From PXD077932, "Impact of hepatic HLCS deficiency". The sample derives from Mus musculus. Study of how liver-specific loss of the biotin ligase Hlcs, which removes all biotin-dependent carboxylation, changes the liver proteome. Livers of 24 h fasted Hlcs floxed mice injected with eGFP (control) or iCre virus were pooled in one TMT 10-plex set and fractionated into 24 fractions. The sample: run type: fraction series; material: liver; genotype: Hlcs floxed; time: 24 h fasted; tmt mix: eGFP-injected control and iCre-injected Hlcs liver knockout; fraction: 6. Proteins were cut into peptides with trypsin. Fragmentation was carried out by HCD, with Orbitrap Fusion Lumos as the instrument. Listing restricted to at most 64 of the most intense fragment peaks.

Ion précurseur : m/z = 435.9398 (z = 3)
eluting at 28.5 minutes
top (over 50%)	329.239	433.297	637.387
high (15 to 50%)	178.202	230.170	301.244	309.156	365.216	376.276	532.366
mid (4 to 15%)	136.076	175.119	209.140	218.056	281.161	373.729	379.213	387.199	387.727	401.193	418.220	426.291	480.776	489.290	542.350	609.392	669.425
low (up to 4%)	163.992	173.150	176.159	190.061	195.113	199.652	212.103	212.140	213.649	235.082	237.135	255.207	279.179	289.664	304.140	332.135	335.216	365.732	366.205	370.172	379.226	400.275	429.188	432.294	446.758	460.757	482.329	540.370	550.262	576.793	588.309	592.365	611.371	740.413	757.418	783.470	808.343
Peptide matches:
- (+229.16)-VPPNHVGK(+229.16) | confident
PTMs: a TMT 6/10/11-plex tag on the N-terminus and a TMT 6/10/11-plex tag on K8
Precursor mass error: +0.4 ppm
Intensity explained: 73%
Bond coverage: 7 of 7
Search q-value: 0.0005
Protein match: Protein FAM98A (Fam98a, Q3TJZ6)
Protein positions: 182-189
Neutral mass: 1304.798 Da
Ions assigned: 195.113 (int. PP), 209.140 (int. HV-CO), 212.103 (int. PN), 230.170 (cleaved tag), 237.135 (int. HV), 301.244 (a1), 309.156 (int. PPN), 329.239 (b1), 335.216 (y4 2+), 376.276 (y1), 379.213 (b5-NH3 2+), 387.727 (b5 2+), 426.291 (b2), 433.297 (y2), 480.776 (y7-NH3 2+), 489.290 (y7 2+), 532.366 (y3), 609.392 (a4), 637.387 (b4), 669.425 (y4), 757.418 (b5-NH3), 783.470 (y5)